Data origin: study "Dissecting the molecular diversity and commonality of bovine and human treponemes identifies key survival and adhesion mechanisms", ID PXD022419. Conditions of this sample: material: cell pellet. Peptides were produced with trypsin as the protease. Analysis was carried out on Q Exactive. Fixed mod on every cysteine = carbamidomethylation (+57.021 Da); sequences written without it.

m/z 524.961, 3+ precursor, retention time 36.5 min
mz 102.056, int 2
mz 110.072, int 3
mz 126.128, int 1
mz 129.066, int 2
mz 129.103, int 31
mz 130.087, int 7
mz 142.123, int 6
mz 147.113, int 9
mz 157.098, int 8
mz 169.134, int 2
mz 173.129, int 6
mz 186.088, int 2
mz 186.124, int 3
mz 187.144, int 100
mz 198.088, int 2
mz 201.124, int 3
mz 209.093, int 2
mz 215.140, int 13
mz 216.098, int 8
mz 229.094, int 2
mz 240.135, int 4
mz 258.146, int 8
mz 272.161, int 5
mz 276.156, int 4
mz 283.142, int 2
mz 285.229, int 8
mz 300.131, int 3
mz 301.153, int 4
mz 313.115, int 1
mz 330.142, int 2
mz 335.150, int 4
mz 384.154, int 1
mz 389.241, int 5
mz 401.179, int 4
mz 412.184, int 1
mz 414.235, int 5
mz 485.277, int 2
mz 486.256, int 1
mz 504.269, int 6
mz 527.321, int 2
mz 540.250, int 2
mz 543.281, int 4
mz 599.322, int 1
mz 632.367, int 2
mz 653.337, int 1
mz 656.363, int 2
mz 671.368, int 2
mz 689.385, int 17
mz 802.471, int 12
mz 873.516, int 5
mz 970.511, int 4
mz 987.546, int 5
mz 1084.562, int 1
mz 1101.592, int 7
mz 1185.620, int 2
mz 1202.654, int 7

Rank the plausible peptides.
TLGVTNNAIGKDIEK (prob. 0.99)

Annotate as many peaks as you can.
147.113  y1
276.156  y2
389.241  y3
504.269  y4
632.367  y5
689.385  y6
802.471  y7
873.516  y8
987.546  y9
1101.592  y10
1202.654  y11
215.140  b2
272.161  b3
129.103  y1-H2O
130.087  y1-NH3
258.146  y2-H2O
486.256  y4-H2O
671.368  y6-H2O
485.277  y9-H2O^2+
1084.562  y10-NH3
1185.620  y11-NH3
187.144  a2
157.098  internal-GV
173.129  internal-VT-CO
186.088  internal-NA
186.124  internal-GK
198.088  internal-TN-H2O
201.124  internal-VT
216.098  internal-TN
229.094  internal-NN
300.131  internal-NNA
301.153  internal-GKD
330.142  internal-TNN
401.179  internal-TNNA
414.235  internal-IGKD
102.056  imm(E)